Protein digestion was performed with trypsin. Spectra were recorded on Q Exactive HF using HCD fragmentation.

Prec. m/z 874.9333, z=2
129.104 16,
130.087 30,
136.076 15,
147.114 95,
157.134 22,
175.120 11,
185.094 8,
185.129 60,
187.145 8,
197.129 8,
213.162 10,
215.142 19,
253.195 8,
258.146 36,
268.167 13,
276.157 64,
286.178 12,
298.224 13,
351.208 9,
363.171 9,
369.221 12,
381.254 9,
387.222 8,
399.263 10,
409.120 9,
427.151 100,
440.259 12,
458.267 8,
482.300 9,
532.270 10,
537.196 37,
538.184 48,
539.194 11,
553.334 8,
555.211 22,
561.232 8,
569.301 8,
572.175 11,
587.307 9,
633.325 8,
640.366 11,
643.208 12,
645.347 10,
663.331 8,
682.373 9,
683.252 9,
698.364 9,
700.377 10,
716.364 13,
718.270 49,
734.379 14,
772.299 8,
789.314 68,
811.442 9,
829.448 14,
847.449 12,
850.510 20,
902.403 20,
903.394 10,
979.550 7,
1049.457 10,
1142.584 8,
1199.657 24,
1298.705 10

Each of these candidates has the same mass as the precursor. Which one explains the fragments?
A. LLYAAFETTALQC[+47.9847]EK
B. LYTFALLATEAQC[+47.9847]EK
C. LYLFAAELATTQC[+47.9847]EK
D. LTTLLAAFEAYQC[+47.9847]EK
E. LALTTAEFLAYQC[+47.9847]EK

Candidate E.

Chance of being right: 85%
Lower-ranked matches: LATLTAEFLAYQC[+47.9847]EK, 5%
Ions assigned for the first candidate:
129.104 → y_1-H2O
130.087 → y_1-NH3
136.076 → imm. Y
147.114 → y_1
157.134 → a_2
185.129 → b_2
187.145 → internal LT-CO
197.129 → internal LT-H2O
215.142 → internal LT
258.146 → y_2-H2O
268.167 → internal ALT-H2O
276.157 → y_2
286.178 → internal ALT
381.254 → b_4-H2O
387.222 → internal ALTT
399.263 → b_4
427.151 → y_3
482.300 → b_5-H2O
537.196 → y_4-H2O
538.184 → y_4-NH3
553.334 → b_6-H2O
555.211 → y_4
682.373 → b_7-H2O
700.377 → b_7
718.270 → y_5
789.314 → y_6
829.448 → b_8-H2O
847.449 → b_8
902.403 → y_7
1049.457 → y_8